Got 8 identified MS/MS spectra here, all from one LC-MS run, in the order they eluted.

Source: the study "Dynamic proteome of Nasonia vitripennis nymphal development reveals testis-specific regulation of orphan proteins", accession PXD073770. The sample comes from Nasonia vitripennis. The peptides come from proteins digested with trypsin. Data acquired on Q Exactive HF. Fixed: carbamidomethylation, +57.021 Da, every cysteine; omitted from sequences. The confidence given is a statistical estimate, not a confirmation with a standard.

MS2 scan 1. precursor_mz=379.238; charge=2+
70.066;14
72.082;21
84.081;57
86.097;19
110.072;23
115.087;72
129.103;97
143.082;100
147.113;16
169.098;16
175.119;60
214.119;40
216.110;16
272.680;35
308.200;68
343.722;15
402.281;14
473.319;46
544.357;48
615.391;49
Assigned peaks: 175.119 (y(1)+ +R); 402.281 (y(3)+ +VK); 473.319 (y(4)+ +A); 544.357 (y(5)+ +A); 272.680 (y(5)++); 615.391 (y(6)+ +A); 308.200 (y(6)++); 343.722 (y(7)++ +A); 143.082 (b(2)+ +AA); 214.119 (b(3)+ +A); 115.087 (a(2)+); 72.082 (immonium V); 84.081 (immonium K-NH3)
Ranked matches:
1. AAAAAVKR - almost certain
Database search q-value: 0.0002
Observed mass: 756.461 Da

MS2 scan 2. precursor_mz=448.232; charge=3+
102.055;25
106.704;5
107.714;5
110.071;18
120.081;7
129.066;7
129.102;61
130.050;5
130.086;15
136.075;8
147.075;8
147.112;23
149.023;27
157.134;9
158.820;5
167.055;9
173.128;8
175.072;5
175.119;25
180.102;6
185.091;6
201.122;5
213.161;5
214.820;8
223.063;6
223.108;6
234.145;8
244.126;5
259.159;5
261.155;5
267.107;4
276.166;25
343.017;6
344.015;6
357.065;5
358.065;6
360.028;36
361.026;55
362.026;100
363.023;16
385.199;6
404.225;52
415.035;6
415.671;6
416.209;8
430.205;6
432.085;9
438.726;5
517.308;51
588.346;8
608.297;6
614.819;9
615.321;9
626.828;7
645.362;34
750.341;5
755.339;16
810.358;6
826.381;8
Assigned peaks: 175.119 (y(1)+ +R); 276.166 (y(2)+ +T); 404.225 (y(3)+ +Q); 517.308 (y(4)+ +L); 259.159 (y(4)++); 588.346 (y(5)+ +A); 645.362 (y(6)+ +G); 614.819 (y(11)++); 385.199 (b(3)+ +NNR); 755.339 (b(7)+); 826.381 (b(8)+ +A); 102.055 (immonium E); 615.321 (y(11)++ isotope)
Ranked matches:
1. NNRPSEGALQTR - almost certain
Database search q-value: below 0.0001
Observed mass: 1341.674 Da

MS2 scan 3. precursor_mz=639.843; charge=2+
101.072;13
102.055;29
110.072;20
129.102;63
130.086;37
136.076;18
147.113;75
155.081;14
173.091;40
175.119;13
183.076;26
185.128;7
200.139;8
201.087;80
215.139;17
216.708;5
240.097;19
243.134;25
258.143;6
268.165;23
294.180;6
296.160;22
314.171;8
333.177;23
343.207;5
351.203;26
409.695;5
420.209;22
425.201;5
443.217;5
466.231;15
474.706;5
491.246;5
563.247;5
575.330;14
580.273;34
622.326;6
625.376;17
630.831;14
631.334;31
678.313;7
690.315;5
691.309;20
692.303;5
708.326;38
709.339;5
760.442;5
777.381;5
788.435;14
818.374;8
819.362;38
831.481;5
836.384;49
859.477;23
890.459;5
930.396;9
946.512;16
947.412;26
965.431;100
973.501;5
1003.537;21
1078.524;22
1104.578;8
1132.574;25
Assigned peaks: 147.113 (y(1)+ +K); 333.177 (y(3)+ +GE); 420.209 (y(4)+ +S); 491.246 (y(5)+ +A); 625.376 (b(5)+); 788.435 (b(6)+ +Y); 859.477 (b(7)+ +A); 946.512 (b(8)+ +S); 1003.537 (b(9)+ +G); 1132.574 (b(10)+ +E); 129.102 (y(1)-H2O+); 130.086 (y(1)-NH3+); 258.143 (y(2)-H2O+); 1104.578 (y(10)-H2O+); 760.442 (a(6)+); 831.481 (a(7)+); 631.334 (prec-NH3++); 101.072 (immonium Q); 102.055 (immonium E); 136.076 (immonium Y)
Ranked matches:
1. RLQLNYASGEK - almost certain
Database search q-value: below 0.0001
Observed mass: 1277.671 Da
Probable second peptide in the scan: EAIEQQNDGFK/2 at m/z 639.80, with 201.087 (b(2)+); 294.180 (y(2)+); 314.171 (b(3)+); 351.203 (y(3)+); 443.217 (b(4)+); 466.231 (y(4)+); 580.273 (y(5)+); 708.326 (y(6)+); 836.384 (y(7)+); 965.431 (y(8)+)

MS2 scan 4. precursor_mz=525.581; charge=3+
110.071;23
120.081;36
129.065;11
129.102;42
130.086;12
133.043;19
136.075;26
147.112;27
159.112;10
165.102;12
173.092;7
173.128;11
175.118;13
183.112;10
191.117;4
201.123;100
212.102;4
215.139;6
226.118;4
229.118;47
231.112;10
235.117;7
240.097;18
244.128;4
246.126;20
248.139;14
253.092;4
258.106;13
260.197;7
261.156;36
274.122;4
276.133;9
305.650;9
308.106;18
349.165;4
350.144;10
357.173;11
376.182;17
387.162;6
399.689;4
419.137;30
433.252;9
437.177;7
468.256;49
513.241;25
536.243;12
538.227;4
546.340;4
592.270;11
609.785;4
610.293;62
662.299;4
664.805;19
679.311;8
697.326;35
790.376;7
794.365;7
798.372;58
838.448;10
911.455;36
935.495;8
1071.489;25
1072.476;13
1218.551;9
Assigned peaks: 147.112 (y(1)+ +K); 261.156 (y(2)+ +N); 376.182 (y(3)+ +D); 513.241 (y(4)+ +H); 610.293 (y(5)+ +P); 305.650 (y(5)++); 697.326 (y(6)+ +S); 349.165 (y(6)++); 798.372 (y(7)+ +T); 399.689 (y(7)++); 911.455 (y(8)+ +L); 1071.489 (y(9)+ +C); 536.243 (y(9)++); 1218.551 (y(10)+ +F); 609.785 (y(10)++); 229.118 (b(2)+ +VE); 357.173 (b(3)+ +Q); 129.102 (y(1)-H2O+); 130.086 (y(1)-NH3+); 244.128 (y(2)-NH3+); 679.311 (y(6)-H2O+); 664.805 (y(11)-H2O++); 201.123 (a(2)+); 215.139 (LT internal); 235.117 (PH internal); 240.097 (EQ-H2O internal); 246.126 (CL-CO internal); 248.139 (QF-CO internal); 253.092 (HD internal); 258.106 (EQ internal); 274.122 (CL internal); 276.133 (QF internal); 308.106 (FC internal); 350.144 (PHD internal); 437.177 (SPHD internal); 110.071 (immonium H); 120.081 (immonium F); 133.043 (immonium C(cam))
Ranked matches:
1. VEQFCLTSPHDNK - almost certain
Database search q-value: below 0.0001
Observed mass: 1573.721 Da

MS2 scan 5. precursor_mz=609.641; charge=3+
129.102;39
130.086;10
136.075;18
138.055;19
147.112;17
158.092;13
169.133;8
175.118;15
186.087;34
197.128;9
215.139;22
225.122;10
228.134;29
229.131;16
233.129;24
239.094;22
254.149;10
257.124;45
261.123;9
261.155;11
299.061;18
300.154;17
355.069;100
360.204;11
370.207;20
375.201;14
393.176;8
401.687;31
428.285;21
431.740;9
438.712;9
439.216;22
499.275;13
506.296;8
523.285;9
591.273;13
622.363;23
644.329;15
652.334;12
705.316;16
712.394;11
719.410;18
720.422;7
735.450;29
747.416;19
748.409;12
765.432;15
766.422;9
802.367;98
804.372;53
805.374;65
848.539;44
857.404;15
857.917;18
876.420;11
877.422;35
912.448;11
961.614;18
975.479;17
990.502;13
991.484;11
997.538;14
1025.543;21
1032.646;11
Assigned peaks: 175.118 (y(1)+ +R); 591.273 (y(5)+); 705.316 (y(6)+ +N); 802.367 (y(7)+ +P); 401.687 (y(7)++); 857.404 (y(15)++); 765.432 (b(7)+); 431.740 (b(8)++ +P); 1025.543 (b(9)+ +Y); 158.092 (y(1)-NH3+); 229.131 (y(2)-NH3+); 393.176 (y(7)-NH3++); 233.129 (b(4)-NH3++); 747.416 (b(7)-H2O+); 748.409 (b(7)-NH3+); 997.538 (a(9)+); 136.075 (immonium Y)
Ranked matches:
1. LPDRVPSPYPNEESAR - highly likely
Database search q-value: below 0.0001
Observed mass: 1825.901 Da

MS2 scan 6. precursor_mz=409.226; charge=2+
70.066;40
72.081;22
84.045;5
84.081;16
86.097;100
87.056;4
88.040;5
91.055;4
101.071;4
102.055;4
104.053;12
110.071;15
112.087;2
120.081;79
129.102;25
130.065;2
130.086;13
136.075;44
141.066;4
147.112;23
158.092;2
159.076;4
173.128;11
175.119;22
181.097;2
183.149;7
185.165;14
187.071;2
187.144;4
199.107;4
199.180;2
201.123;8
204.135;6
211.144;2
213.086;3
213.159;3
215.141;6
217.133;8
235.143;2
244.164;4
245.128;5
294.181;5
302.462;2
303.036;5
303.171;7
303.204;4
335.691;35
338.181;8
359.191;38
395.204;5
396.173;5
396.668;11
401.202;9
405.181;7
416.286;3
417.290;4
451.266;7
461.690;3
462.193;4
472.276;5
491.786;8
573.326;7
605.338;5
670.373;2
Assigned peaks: 147.112 (y(1)+ +K); 359.191 (y(3)+ +PD); 472.276 (y(4)+ +I); 573.326 (y(5)+ +T); 670.373 (y(6)+ +P); 335.691 (y(6)++); 245.128 (b(2)+ +FP); 129.102 (y(1)-H2O+); 130.086 (y(1)-NH3+); 217.133 (a(2)+); 181.097 (PT-H2O internal); 183.149 (IP-CO internal); 199.107 (PT internal); 211.144 (IP internal); 213.086 (PD internal); 70.066 (immonium P); 84.081 (immonium K-NH3); 86.097 (immonium L/I); 88.040 (immonium D); 120.081 (immonium F)
Ranked matches:
1. FPTIPDK - almost certain
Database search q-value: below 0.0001
Observed mass: 816.437 Da

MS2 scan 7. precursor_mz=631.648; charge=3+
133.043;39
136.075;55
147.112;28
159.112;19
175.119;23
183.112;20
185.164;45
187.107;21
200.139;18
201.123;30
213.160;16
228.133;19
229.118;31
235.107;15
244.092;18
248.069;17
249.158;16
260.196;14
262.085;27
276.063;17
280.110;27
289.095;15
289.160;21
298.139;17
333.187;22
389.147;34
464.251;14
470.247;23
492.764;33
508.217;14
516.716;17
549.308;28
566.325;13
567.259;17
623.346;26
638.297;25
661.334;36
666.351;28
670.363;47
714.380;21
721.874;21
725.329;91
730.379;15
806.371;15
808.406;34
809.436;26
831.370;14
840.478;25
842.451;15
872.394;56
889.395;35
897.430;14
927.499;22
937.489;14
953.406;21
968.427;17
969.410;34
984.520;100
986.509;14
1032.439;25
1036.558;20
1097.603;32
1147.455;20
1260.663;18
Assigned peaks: 175.119 (y(1)+ +R); 333.187 (y(3)+ +GT); 470.247 (y(4)+ +H); 670.363 (y(6)+ +SL); 927.499 (y(9)+ +SGL); 464.251 (y(9)++); 984.520 (y(10)+ +G); 492.764 (y(10)++); 1097.603 (y(11)+ +L); 549.308 (y(11)++); 1260.663 (y(12)+ +Y); 666.351 (y(13)++ +A); 730.379 (y(14)++ +Q); 897.430 (y(17)++ +SSC); 187.107 (b(2)+ +VS); 721.874 (y(14)-NH3++); 159.112 (a(2)+); 133.043 (immonium C(cam)); 136.075 (immonium Y)
Ranked matches:
1. VSSCQAYLGSGLSLHGTR - almost certain
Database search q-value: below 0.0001
Observed mass: 1891.922 Da
Probable second peptide in the scan: LDCFSACM[Oxidation]LK/2 at m/z 630.77, with 147.112 (y(1)+); 229.118 (b(2)+); 260.196 (y(2)+); 389.147 (b(3)+); 567.259 (y(4)+); 638.297 (y(5)+); 725.329 (y(6)+); 872.394 (y(7)+); 1147.455 (y(9)+)

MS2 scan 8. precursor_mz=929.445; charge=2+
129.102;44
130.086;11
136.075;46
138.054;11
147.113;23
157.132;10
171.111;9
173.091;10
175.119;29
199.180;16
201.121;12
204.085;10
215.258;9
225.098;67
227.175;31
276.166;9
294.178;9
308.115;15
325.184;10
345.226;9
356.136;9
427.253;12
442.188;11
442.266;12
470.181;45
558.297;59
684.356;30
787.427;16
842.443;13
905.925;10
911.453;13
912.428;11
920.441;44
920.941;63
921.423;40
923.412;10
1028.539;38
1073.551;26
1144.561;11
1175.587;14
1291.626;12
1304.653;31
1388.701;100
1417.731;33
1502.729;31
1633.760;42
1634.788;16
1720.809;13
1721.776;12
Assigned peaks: 175.119 (y(1)+ +R); 345.226 (y(3)+ +AV); 787.427 (y(7)+); 1388.701 (y(12)+); 1502.729 (y(13)+ +N); 1633.760 (y(14)+ +M); 1720.809 (y(15)+ +S); 225.098 (b(2)+ +HS); 356.136 (b(3)+ +M); 470.181 (b(4)+ +N); 442.188 (a(4)+); 920.441 (prec-H2O++); 920.941 (prec-NH3++); 171.111 (AV internal); 427.253 (EIAI internal)
Ranked matches:
1. HSMNPFDEIAIEEAVR - highly likely
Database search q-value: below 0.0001
Observed mass: 1856.875 Da